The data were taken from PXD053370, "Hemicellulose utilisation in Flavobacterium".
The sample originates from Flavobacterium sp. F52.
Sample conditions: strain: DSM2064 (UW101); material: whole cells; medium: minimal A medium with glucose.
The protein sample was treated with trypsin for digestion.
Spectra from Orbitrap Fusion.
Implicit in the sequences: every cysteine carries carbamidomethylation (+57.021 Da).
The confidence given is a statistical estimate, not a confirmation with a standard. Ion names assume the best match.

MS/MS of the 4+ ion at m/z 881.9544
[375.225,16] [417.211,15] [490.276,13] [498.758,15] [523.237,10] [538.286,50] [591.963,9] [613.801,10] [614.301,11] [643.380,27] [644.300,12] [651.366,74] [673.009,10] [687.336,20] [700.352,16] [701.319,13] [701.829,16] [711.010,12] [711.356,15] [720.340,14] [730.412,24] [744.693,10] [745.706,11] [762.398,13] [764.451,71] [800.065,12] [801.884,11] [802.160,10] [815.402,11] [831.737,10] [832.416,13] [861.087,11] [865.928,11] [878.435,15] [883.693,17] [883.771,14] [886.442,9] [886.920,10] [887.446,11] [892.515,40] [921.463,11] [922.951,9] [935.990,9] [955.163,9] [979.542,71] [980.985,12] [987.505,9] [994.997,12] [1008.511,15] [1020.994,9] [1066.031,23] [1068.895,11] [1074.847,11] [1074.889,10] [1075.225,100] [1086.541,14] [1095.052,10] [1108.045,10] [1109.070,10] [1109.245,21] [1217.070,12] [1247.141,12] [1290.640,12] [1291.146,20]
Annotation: 375.23 = y3, 417.21 = internal PYVG, 490.28 = y8^2+, 538.29 = y4, 643.38 = internal PYVGLI, 644.30 = b6-H2O, 651.37 = y5, 701.32 = b7-H2O, 764.45 = y6, 815.40 = b8-NH3, 832.42 = b8, 878.44 = b24^3+, 892.52 = y7, 955.16 = y25^3+, 979.54 = y8, 995.00 = b18^2+, 1074.89 = y28^3+, 1086.54 = b20-NH3^2+, 1095.05 = b20^2+, 1217.07 = b22^2+, 1247.14 = y21^2+, 1290.64 = y22^2+, 1291.15 = y22^2+ isotope
Best hit: NSTPYVGLISPPPHHDIYSIEDLSQLIYDLK [fairly high, 90%]
Molecular formula: C162H246N38O50
Calculated mass: 3523.7875 Da
Precursor mass error: +0.3 ppm
Matched intensity: 48%
Bond coverage: 14 of 30
Neutral mass: 3523.788 Da
Residues the ladder does not order: N1-T3, P4-V6, G7-L8, P11-Y18, S19-I20, E21-D22, D29-K31